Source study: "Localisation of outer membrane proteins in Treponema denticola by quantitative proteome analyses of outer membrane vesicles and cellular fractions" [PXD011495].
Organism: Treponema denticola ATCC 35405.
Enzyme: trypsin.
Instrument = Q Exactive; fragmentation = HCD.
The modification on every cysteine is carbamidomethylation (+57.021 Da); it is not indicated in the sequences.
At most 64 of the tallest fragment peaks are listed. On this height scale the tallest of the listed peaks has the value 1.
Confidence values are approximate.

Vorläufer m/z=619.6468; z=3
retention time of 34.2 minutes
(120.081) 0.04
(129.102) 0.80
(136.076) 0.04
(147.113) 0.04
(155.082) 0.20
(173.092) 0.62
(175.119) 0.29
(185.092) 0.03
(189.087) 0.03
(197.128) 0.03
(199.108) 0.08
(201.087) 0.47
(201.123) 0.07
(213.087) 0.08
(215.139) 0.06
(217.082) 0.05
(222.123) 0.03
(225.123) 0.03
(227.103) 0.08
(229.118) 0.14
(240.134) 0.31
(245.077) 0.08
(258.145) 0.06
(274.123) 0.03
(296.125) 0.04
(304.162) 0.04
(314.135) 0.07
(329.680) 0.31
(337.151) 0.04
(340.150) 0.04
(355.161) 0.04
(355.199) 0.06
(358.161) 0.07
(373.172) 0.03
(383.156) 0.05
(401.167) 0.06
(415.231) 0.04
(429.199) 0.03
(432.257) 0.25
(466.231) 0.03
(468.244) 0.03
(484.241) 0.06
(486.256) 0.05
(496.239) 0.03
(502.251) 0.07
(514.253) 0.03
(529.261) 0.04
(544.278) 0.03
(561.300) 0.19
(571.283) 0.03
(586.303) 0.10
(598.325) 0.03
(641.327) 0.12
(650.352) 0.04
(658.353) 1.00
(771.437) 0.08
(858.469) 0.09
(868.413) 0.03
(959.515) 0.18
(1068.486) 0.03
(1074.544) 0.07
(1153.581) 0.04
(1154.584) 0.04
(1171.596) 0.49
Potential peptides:
- AELDEKPDTSLPEKER (prob. 99%)
Modified residues: none
Calculated mass: 1855.9163 Da
Precursor error: +1.2 ppm
Intensity explained: 79%
Backbone bonds with an ion: 13 of 15
Organism: Treponema denticola
Residues whose order the peaks leave open: A1-E2, L3-D4
Fragment annotation: a2 = 173.092 | y1 = 175.119 | PD-28 internal = 185.092 | TS internal = 189.087 | PE-28 internal = 199.108 | b2 = 201.087 | SL internal = 201.123 | PD internal = 213.087 | DT internal = 217.082 | PE internal = 227.103 | LD internal = 229.118 | EK-18 internal = 240.134 | DE internal = 245.077 | EK internal = 258.145 | PDT-18 internal = 296.125 | y2 = 304.162 | PDT internal = 314.135 | y5^2 = 329.680 | ELD-18 internal = 340.150 | DEK-18 internal = 355.161 | EKP internal = 355.199 | ELD internal = 358.161 | DEK internal = 373.172 | PDTS internal = 401.167 | y3-17 = 415.231 | b4 = 429.199 | y3 = 432.257 | PEKE internal = 484.241 | LDEK internal = 486.256 | PDTSL internal = 514.253 | y9-17^2 = 529.261 | y4-17 = 544.278 | y4 = 561.300 | y10^2 = 586.303 | y5-17 = 641.327 | y11^2 = 650.352 | y5 = 658.353 | y6 = 771.437 | y7 = 858.469 | y8 = 959.515 | b10-18 = 1068.486 | y9 = 1074.544 | y10-18 = 1153.581 | y10-18+i = 1154.584 | y10 = 1171.596